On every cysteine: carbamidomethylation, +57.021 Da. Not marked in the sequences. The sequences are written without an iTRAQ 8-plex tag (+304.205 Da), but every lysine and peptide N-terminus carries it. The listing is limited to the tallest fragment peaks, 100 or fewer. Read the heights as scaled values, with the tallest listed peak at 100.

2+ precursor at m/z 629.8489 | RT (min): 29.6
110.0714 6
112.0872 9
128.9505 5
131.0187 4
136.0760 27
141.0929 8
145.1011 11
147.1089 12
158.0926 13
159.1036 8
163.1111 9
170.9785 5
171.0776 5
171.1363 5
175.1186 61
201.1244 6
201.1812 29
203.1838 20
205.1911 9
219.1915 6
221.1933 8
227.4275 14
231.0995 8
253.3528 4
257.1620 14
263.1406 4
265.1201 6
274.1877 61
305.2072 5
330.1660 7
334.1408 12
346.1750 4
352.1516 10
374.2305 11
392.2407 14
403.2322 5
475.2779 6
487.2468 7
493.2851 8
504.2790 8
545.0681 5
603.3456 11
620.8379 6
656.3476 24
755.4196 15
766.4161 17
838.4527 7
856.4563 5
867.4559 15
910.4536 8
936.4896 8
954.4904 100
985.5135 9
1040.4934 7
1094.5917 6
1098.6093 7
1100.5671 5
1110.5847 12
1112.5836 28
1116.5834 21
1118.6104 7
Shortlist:
1) STYVTEVR | 99%
PTMs: only the fixed ones
Molecular formula: C48[13C]7H91N14[15N]O18
Calculated mass: 1257.6872 Da
Cleavages seen: 7 of 7
Order taken from the database: none
Fragment annotation: 175.1186 y1; 274.1877 y2; 403.2322 y3; 504.2790 y4; 603.3456 y5; 766.4161 y6; 867.4559 y7; 392.2407 b1; 493.2851 b2; 656.3476 b3; 755.4196 b4; 856.4563 b5; 985.5135 b6; 158.0926 y1-NH3; 257.1620 y2-NH3; 487.2468 y4-NH3; 475.2779 b2-H2O; 838.4527 b5-H2O; 620.8379 prec-H2O++; 201.1244 internal VT; 231.0995 internal TE; 263.1406 internal YV; 265.1201 internal TY; 330.1660 internal VTE; 112.0872 imm R-NH3; 136.0760 imm Y

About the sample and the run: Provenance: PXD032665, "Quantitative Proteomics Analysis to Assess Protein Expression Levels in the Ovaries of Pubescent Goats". Taxon: Capra hircus. Sample conditions: strain: Anhui white goat; material: ovary; itraq mix: prepubertal and pubertal ovaries. The proteins underwent trypsin digestion. The peptides were measured on Q Exactive HF.